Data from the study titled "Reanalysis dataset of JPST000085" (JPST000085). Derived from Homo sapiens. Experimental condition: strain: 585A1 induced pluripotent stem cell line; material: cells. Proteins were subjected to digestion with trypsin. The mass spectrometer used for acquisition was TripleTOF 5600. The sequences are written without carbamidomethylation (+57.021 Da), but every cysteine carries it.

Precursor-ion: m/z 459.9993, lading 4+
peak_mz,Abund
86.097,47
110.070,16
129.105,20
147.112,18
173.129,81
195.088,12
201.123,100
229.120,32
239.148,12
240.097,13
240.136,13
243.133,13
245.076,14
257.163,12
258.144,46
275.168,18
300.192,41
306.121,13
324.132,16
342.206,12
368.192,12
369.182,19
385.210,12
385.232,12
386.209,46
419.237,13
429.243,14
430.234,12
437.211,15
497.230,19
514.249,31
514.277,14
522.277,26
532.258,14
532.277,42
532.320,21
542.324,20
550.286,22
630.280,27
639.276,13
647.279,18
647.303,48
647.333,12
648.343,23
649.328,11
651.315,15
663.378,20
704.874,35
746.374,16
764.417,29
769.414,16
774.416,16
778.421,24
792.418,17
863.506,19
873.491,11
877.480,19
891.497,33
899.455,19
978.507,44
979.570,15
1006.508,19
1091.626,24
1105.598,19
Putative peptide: SLVEIIEHGLVDEQQK, 99%
PTMs: none
Calculated monoisotopic mass: 1835.9629 Da
Share of listed intensity explained: 60%
Cleavages seen: 10 of 15
Precursor neutral mass: 1835.968 Da
Fragment assignments: 201.123 [b2]; 173.129 [a2]; 647.303 [y5]; 86.097 [imm. L/I]; 386.209 [y3-NH3]; 258.144 [y2-NH3]; 978.507 [b9]; 532.277 [y4]; 300.192 [b3]; 704.874 [y12^2]; 229.120 [internal VE]; 630.280 [y5-NH3]; 1091.626 [b10]; 648.343 [y11^2]; 129.105 [y1-H2O]; 542.324 [b5]; 899.455 [y8-NH3]; 275.168 [y2]; 147.112 [y1]; 110.070 [imm. H]; 746.374 [y6]; 324.132 [internal EHG]; 245.076 [internal DE]; 306.121 [internal EHG-H2O]; 243.133 [internal EI]; 385.210 [internal GLVD]; 257.163 [y2-H2O]; 195.088 [internal HG]; 342.206 [internal LVE]; 430.234 [y7^2]